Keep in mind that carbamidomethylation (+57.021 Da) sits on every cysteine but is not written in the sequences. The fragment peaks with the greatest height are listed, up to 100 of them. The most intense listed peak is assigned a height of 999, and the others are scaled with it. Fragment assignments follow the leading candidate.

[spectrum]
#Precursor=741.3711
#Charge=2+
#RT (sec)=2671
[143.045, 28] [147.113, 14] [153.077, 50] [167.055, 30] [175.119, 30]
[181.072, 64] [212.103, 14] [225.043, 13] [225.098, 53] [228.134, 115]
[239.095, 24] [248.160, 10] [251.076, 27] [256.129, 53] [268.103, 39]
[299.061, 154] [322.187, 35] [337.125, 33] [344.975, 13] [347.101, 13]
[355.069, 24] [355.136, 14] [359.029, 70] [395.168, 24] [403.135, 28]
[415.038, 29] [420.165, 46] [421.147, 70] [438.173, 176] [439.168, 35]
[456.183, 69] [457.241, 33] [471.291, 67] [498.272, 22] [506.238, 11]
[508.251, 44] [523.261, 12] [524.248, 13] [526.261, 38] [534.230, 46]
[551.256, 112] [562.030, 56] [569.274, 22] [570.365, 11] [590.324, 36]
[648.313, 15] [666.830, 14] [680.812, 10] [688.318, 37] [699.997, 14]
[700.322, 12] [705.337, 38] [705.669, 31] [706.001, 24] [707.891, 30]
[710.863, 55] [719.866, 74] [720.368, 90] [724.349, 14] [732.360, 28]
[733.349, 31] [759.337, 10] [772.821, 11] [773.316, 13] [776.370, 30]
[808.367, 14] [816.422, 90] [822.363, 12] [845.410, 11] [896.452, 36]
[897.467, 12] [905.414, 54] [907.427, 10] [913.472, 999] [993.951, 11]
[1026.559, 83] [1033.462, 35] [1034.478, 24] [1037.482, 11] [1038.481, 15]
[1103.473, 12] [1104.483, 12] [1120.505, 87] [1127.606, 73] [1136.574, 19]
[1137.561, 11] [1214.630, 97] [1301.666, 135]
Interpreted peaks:
153.077 a1+
175.119 y1+
181.072 b1+
228.134 internal QV
268.103 b2+
337.125 b3-H2O+
355.136 b3+
438.173 b4-H2O+
456.183 b4+
457.241 y8++
551.256 b5-H2O+
569.274 b5+
590.324 y5+
648.313 b6-H2O+
732.360 precursor-H2O++
816.422 y7+
896.452 y8-NH3+
913.472 y8+
1026.559 y9+
1127.606 y10+
1214.630 y11+
1301.666 y12+
Best match: (+43.01)-HSSTLPPESTQVR (firm, 99%)
Molecular formula: C61H100N20O23
Calculated mass: 1480.7270 Da
Mass error: +0.4 ppm
From protein: Deoxyhypusine synthase (DHPS, P49366)
Location: 20-32
Protein's organism: Homo sapiens

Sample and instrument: organism=Homo sapiens. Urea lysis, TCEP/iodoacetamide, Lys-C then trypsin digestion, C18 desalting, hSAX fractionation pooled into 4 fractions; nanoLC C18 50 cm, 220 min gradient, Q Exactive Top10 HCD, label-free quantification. Sample details: strain: NB4; material: cells; medium: RPMI-1640; method: label-free nanoLC-MS/MS, Q Exactive, Top10 HCD. Digestion protease: trypsin. MS2 fragmentation method: HCD.